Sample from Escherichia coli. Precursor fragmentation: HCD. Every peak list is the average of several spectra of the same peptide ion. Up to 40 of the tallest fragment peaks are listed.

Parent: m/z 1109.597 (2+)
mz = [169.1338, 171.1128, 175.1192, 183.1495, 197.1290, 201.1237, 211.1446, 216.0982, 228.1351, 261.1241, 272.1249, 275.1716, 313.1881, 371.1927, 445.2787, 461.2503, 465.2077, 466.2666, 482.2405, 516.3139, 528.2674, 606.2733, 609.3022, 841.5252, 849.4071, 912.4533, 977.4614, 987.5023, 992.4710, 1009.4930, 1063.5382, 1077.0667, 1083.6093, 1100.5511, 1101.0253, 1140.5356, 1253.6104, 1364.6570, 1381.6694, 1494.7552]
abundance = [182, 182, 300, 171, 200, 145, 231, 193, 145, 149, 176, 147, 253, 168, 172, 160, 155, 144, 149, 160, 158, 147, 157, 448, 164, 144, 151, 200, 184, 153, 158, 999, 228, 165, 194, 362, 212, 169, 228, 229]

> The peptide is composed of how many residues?
Residue count: 19.

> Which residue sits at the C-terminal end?
Lysine (K)

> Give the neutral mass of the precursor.
2217.179 Da. Working: subtract the proton mass 1.00728 from the m/z, then multiply by 2.

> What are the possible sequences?
IGALQQLLQIYQATSEWQK
Confidence: very strong, 99%

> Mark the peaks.
ion	m/z
b2	171.1128
y2	275.1716
int ALQ	313.1881
y3	461.2503
b5-NH3	466.2666
y7	849.4071
y8	977.4614
y9	1140.5356
y10	1253.6104
y11-NH3	1364.6570
y11	1381.6694
y12	1494.7552

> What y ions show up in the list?
y2, y3, y7, y8, y9, y10, y11 and y12.